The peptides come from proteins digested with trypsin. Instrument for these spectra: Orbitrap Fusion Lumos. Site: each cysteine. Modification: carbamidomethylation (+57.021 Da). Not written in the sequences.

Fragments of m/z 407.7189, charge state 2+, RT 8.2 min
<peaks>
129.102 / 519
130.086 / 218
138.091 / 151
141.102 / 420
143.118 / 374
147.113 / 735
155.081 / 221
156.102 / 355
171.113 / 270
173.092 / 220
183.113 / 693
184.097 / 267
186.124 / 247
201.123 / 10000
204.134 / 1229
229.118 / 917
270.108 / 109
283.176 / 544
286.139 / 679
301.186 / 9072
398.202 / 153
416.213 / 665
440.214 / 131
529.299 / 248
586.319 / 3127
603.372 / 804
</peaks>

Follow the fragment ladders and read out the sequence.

At charge 2+, a precursor m/z of 407.7189 gives a neutral mass of 813.423 Da.

Reading the y ions from the C-terminus, with water plus a proton (19.018) as the start:
y1 147.113: +128.095 = K
y2 204.134: +57.021 = G
y3 301.186: +97.052 = P
y4 416.213: +115.027 = D
y5 529.299: +113.086 = L/I
y6 586.319: +57.020 = G
Beyond the last y ion, up to the whole peptide (MH+): 228.11 = a gap, perhaps D + L/I, or E + V, or M + P

b ladder from the N-terminus, baseline proton = 1.007:
b2 229.118: +228.111 = a gap, perhaps D + L/I, or E + V, or M + P
b3 286.139: +57.021 = G

What the steps support is {228.111}GLDPGK; they leave the rest open. L stands for leucine or isoleucine, which have the same mass.

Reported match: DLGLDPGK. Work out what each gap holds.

- DL: calculated 228.111, observed 228.111
Whole peptide: calculated 813.423 Da, measured 813.423.

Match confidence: almost certain
Ions assigned:
- y1-H2O, 129.10
- y1-NH3, 130.09
- int(LG-CO), 143.12
- y1, 147.11
- int(PG), 155.08
- int(LG), 171.11
- y2-H2O, 186.12
- a2, 201.12
- y2, 204.13
- b2, 229.12
- int(DPG), 270.11
- y3-H2O, 283.18
- b3, 286.14
- y3, 301.19
- y4-H2O, 398.20
- y4, 416.21
- y5, 529.30
- y6, 586.32